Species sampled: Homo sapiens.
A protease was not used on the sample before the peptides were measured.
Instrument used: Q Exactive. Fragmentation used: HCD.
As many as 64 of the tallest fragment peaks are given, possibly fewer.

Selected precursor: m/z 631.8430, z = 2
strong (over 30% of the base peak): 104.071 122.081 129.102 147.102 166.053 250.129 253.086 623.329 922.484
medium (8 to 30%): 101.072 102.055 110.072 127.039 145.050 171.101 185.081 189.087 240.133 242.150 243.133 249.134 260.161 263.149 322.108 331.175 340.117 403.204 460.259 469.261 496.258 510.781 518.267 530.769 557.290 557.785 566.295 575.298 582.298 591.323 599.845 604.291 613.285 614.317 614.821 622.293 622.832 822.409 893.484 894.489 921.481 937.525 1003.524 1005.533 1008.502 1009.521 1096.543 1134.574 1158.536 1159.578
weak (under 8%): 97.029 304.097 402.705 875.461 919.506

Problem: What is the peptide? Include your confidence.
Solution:
1. KEM[Oxidation]IKTQQQL | confident

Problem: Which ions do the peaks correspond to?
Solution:
101.072,imm. Q
102.055,imm. E
240.133,b2-18
242.150,y2-18
243.133,y2-17
260.161,y2
518.267,b4
557.290,b9-18^2+
557.785,b9-17^2+
566.295,b9^2+
599.845,parent-64^2+
622.832,parent-18^2+
623.329,parent-17^2+
875.461,b7
1003.524,b8
1005.533,y8
1134.574,y9

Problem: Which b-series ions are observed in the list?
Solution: b4, b7, b8 and b9.

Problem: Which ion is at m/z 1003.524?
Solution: m/z 1003.524: b8, the first 8 residues (KEMIKTQQ), charge 1+.